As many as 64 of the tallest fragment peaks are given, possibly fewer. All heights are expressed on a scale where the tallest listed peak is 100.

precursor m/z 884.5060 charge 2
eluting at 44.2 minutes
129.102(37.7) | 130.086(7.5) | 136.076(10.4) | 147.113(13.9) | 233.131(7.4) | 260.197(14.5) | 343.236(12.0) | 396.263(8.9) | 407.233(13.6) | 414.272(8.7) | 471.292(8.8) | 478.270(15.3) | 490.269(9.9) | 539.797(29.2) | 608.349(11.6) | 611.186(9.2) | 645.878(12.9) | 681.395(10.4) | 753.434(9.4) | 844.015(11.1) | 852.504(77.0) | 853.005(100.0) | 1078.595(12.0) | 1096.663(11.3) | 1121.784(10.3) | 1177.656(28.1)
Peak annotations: y_1 +K (147.113), y_2 +L (260.197), y_3 +M(ox) (407.233), y_4 +A (478.270), b_4 (414.272), b_5 +G (471.292), b_6 +H (608.349), b_9++ +LEE (490.269), b_10 +V (1078.595), b_10++ (539.797), b_11 +V (1177.656), b_12++ +L (645.878), b_13++ +A (681.395), y_1-H2O (129.102), y_1-NH3 (130.086), y_3-CH4SO (343.236), y_10-CH4SO (1096.663), b_4-H2O (396.263), p-CH4SO++ (852.504), p-CH4SO++ isotope (853.005)
Candidate: KALTGHLEEVVLAM(ox)LK 0.99
PTMs: oxidation on M14; Elemental formula: C79H138N20O23S; Bonds covered: 10 of 15; Protein match: Annexin A1 (Anxa1, P10107); Species: Mus musculus; Neutral mass: 1766.997 Da; Residues whose order the peaks leave open: K1-T4, L7-E9

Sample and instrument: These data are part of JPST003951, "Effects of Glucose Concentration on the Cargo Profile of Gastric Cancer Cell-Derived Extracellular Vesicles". Organism: Mus musculus. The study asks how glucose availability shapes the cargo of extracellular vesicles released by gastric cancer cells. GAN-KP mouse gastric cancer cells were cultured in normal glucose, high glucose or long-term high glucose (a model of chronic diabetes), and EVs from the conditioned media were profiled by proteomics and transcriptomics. Experimental condition: strain: GAN-KP gastric cancer cells; material: extracellular vesicles from conditioned medium. Digestion: trypsin. The peptides were measured on Q Exactive.